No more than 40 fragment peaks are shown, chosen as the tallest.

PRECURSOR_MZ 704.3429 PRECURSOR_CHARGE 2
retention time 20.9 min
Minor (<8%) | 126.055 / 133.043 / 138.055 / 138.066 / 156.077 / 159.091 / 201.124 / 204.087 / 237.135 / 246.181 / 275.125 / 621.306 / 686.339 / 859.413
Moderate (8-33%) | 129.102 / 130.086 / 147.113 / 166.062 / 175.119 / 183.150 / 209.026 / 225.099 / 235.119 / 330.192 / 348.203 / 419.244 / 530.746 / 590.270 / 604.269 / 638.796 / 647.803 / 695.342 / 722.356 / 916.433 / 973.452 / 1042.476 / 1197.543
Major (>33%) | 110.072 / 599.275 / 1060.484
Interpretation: IPHSGGHTSDMLR, 0.99
Modifications: none | Molecular formula: C58H94N20O19S | Mass error: -0.9 ppm | Matched intensity: 77% | Backbone bonds with an ion: 10 of 12 | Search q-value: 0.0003
Marked peaks:
ion	m/z
H immonium	110.072
y10	1060.484
y11++	599.275
y12++	647.803
y11-H2O++	590.270
PH internal	235.119
y9	973.452
y1	175.119
y3	419.244
y11	1197.543
HS internal	225.099
y10++	530.746
y12-H2O++	638.796
y10-H2O	1042.476
y6	722.356
y8	916.433
b3-H2O	330.192
a2	183.150
prec-H2O++	695.342
b3	348.203
y7	859.413
y5	621.306
b7	686.339

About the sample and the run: Species of origin: Trichuris suis. The peptides result from digestion with trypsin. MS instrument: Q Exactive.